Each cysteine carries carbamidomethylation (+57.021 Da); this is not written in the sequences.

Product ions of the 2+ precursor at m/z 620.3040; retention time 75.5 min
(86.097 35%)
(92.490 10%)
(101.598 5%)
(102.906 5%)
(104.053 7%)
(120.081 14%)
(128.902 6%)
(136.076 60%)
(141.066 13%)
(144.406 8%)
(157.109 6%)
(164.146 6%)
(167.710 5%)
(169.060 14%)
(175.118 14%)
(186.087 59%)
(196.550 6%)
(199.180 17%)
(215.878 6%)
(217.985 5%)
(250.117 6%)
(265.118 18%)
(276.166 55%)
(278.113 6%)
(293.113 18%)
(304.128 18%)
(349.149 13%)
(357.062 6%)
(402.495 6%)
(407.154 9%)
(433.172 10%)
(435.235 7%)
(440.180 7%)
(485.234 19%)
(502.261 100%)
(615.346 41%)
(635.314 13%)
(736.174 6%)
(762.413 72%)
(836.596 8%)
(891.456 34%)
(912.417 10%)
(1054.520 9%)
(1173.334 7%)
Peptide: ANYEFLPETR
Posterior probability: 0.99
Other contenders: none close
Modified residues: none; Chemical formula: C56H82N14O18; Calculated mass: 1238.5932 Da; Error: +0.2 ppm; Matched intensity: 76%; Bonds covered: 7 of 9; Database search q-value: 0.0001; Source protein: Sulfotransferase (LOC115575714, A0A671Z0J8); Position in protein: 230-239; Organism: Sparus aurata; Measured neutral mass: 1238.593 Da
Assigned peaks: 175.118 -> y1; 276.166 -> y2; 502.261 -> y4; 615.346 -> y5; 762.413 -> y6; 891.456 -> y7; 1054.520 -> y8; 186.087 -> b2; 349.149 -> b3; 157.109 -> y1-H2O; 485.234 -> y4-NH3; 169.060 -> b2-NH3; 250.117 -> int(NY-CO); 265.118 -> int(YE-CO); 278.113 -> int(NY); 293.113 -> int(YE); 407.154 -> int(NYE); 440.180 -> int(YEF); 86.097 -> L/I immonium; 120.081 -> F immonium; 136.076 -> Y immonium

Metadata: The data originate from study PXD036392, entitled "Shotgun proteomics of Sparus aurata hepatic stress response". Derived from Sparus aurata. Sample details: material: liver; trial: net handling; time: 45 days. The protein sample was treated with trypsin for digestion. Instrument: Q Exactive.